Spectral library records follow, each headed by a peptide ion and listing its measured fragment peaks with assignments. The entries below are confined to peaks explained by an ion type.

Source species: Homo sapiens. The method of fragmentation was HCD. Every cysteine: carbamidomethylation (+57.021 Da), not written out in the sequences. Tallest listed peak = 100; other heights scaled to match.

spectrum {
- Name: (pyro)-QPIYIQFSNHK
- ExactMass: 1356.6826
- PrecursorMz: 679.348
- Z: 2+
136.08 [100] [imm Y]
485.24 [56] [b4]
457.24 [53] [a4]
760.37 [52] [y6]
873.46 [48] [b7]
249.16 [48] [internal IY-CO]
743.35 [45] [y6-NH3]
632.32 [39] [y5]
294.18 [34] [a3]
120.08 [33] [imm F]
742.36 [20] [y6-H2O]
110.07 [20] [imm H]
209.09 [20] [b2]
322.18 [17] [b3]
284.17 [17] [y2]
277.16 [16] [internal IY]
1036.52 [16] [y8]
181.10 [12] [a2]
276.13 [11] [internal QF]
598.33 [11] [b5]
518.77 [11] [y8 2+]
129.10 [11] [y1-H2O]
147.11 [10] [y1]
570.33 [8] [a5]
615.29 [8] [y5-NH3]
398.22 [8] [y3]
266.16 [7] [y2-H2O]
101.07 [6] [imm Q]
242.15 [5] [internal IQ]
856.43 [5] [b7-NH3]
372.18 [5] [y6-NH3 2+]
381.19 [5] [y3-NH3]
468.22 [5] [y4-NH3]
1149.59 [4] [y9]
}
Probability: 0.99

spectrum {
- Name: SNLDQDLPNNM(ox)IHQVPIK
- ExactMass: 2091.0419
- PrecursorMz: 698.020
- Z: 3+
653.85 [100] [y11 2+]
202.08 [96] [b2]
357.25 [56] [y3]
710.39 [23] [y12 2+]
1306.69 [23] [y11]
359.12 [23] [internal DQD]
621.85 [20] [y11-CH4SO 2+]
889.95 [18] [y15 2+ iso1]
721.43 [16] [y6]
889.45 [14] [y15 2+]
244.09 [14] [internal DQ]
767.91 [13] [y13 2+]
185.06 [13] [b2-NH3]
315.17 [13] [b3]
823.42 [13] [y14-NH3 2+]
645.34 [12] [y11-NH3 2+]
472.20 [12] [internal LDQD]
413.17 [11] [b4-NH3]
147.11 [11] [y1]
430.19 [10] [b4]
1242.70 [10] [y11-CH4SO]
456.32 [9] [y4]
831.93 [8] [y14 2+]
174.09 [7] [a2]
678.39 [7] [y12-CH4SO 2+]
298.14 [7] [b3-NH3]
857.45 [7] [y15-CH4SO 2+]
584.37 [7] [y5]
945.99 [6] [y16 2+]
834.51 [6] [y7]
211.14 [6] [internal LP]
201.12 [5] [internal LD-CO]
183.15 [5] [internal LP-CO]
229.12 [5] [internal LD]
656.25 [5] [b6-NH3]
129.10 [5] [y1-H2O]
}
Probability: 0.99

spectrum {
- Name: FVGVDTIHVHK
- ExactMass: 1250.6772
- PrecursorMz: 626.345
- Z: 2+
219.15 [100] [a2]
120.08 [83] [imm F]
1005.54 [82] [y9]
849.45 [48] [y7]
247.14 [41] [b2]
110.07 [38] [imm H]
503.28 [25] [y9 2+]
304.16 [23] [b3]
520.30 [22] [y4]
383.23 [10] [y3]
129.10 [10] [y1-H2O]
734.42 [8] [y6]
552.81 [7] [y10 2+]
266.16 [7] [y2-H2O]
987.52 [5] [y9-H2O]
284.17 [5] [y2]
147.11 [4] [y1]
}
Probability: 0.99